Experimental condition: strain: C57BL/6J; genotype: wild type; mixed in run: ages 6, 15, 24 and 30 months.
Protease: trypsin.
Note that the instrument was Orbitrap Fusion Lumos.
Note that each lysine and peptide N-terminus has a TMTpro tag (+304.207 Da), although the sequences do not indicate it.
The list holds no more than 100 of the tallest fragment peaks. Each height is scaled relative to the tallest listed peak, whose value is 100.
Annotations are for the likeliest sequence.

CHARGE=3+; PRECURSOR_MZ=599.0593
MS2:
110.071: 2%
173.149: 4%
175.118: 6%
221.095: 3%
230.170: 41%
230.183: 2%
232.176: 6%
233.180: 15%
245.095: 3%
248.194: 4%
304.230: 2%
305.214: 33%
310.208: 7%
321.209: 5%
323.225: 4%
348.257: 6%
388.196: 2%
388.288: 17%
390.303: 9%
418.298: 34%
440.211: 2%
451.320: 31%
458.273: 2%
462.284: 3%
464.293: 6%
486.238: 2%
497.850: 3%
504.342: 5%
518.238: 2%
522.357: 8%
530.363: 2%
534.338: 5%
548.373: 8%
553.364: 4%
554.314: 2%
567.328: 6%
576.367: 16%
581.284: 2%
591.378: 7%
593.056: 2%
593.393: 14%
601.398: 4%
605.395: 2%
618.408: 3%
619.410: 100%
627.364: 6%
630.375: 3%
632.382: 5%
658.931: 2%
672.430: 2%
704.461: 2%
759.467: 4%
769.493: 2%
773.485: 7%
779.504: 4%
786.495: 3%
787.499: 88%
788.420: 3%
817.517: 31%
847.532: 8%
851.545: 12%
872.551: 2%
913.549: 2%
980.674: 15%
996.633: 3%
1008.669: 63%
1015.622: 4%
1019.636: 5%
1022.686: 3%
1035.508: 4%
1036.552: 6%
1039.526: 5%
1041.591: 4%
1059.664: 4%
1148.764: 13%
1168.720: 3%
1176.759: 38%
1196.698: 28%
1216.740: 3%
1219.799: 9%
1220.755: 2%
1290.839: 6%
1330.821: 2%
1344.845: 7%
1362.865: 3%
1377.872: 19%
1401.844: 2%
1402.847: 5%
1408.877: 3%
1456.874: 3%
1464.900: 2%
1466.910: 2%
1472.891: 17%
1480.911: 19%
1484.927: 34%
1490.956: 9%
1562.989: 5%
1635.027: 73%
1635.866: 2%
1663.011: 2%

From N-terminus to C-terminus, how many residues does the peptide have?
A total of 9 residues.

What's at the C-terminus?
K = lysine.

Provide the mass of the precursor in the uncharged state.
Result 1794.156 Da; calc: (m/z − 1.00728) × 3.

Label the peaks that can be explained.
451.320 → y1 +K
522.357 → y2 +A
619.410 → y3 +P
310.208 → y3^2+
787.499 → y5 +PA
1219.799 → y6 +K
1290.839 → y7 +A
1377.872 → y8 +S
418.298 → b1 +L
576.367 → b3 +SA
1008.669 → b4 +K
553.364 → b5^2+ +P
1176.759 → b6 +A
1344.845 → b8 +PA
504.342 → y2-18
601.398 → y3-18
390.303 → a1
548.373 → a3
980.674 → a4
1148.764 → a6
593.056 → precursor-18^3+
530.363 → int(KP)
591.378 → int(SAK)
305.214 → tag ion

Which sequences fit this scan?
LSAKPAPAK (confidence 99%)

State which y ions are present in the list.
y1, y2, y3, y5, y6, y7 and y8.

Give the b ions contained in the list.
b1, b3, b4, b5, b6 and b8.

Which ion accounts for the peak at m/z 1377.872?
It is y8 at m/z 1377.872: the last 8 residues (SAKPAPAK), charge 1+.

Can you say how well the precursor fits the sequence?
Error +0.7 ppm vs. calculated m/z 599.0589.